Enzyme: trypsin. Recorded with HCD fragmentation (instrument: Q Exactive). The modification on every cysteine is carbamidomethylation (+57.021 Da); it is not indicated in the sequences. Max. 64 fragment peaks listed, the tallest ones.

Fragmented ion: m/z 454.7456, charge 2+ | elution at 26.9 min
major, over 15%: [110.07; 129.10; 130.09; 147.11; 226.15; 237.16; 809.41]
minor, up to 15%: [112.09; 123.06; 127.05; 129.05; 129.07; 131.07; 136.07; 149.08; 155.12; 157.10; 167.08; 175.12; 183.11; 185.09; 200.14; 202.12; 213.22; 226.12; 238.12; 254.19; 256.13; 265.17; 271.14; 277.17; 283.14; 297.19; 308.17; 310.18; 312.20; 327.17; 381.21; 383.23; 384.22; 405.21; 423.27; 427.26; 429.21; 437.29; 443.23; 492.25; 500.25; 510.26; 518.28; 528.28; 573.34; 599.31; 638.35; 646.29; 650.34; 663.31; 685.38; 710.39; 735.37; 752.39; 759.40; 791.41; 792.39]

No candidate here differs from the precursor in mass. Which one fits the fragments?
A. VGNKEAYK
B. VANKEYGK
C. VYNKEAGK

VGNKEAYK, option A.

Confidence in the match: very strong
Assignments:
| m/z | ion |
|---|---|
| 129.10 | a2 |
| 147.11 | y1 |
| 809.41 | y7 |
| 130.09 | y1-NH3 |
| 136.07 | Y immonium |
| 157.10 | b2 |
| 510.26 | y4 |
| 752.39 | y6 |
| 405.21 | y7^2 |
| 310.18 | y2 |
| 381.21 | y3 |
| 638.35 | y5 |
| 599.31 | b6 |
| 256.13 | b5-NH3^2 |
| 735.37 | y6-NH3 |
| 528.28 | b5 |
| 492.25 | y4-H2O |
| 791.41 | y7-H2O |
| 429.21 | GNKE internal |
| 792.39 | y7-NH3 |
| 271.14 | b3 |
| 443.23 | NKEA internal |